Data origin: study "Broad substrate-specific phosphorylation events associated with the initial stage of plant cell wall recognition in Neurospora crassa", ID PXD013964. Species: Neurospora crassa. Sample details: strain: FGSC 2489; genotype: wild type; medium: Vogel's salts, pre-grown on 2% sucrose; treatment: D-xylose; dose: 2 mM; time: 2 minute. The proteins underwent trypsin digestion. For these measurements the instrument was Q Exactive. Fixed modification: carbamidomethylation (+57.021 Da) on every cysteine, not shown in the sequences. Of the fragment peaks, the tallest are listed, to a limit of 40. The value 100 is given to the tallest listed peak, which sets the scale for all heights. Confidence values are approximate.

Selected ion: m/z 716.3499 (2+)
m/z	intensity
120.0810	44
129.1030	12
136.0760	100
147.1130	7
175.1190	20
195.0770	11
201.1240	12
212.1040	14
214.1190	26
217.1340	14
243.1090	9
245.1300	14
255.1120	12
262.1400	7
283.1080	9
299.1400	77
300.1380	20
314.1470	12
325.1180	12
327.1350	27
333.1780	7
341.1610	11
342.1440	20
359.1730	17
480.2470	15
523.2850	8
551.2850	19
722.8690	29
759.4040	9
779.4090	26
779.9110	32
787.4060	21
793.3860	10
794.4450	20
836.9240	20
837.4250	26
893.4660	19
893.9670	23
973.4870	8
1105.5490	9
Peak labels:
F immonium: 120.0810
y1-H2O: 129.1030
Y immonium: 136.0760
y1: 147.1130
y2: 262.1400
a2: 299.1400
NQA internal: 314.1470
b2: 327.1350
y3: 333.1780
y4: 480.2470
y5: 551.2850
y7: 793.3860
Suggested sequence: YYVNVNQAFADK
Match probability: 99%
Mods: none
Elemental formula: C66H94N16O20
Calculated monoisotopic mass: 1430.6830 Da
Error: +1.5 ppm
Explained intensity: 42%
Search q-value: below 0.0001
Source protein: Trehalose phosphate synthase (NCU00793, Q7SFT8)
Measured neutral mass: 1430.685 Da
Residues the ladder does not order: V3-V5, N6-Q7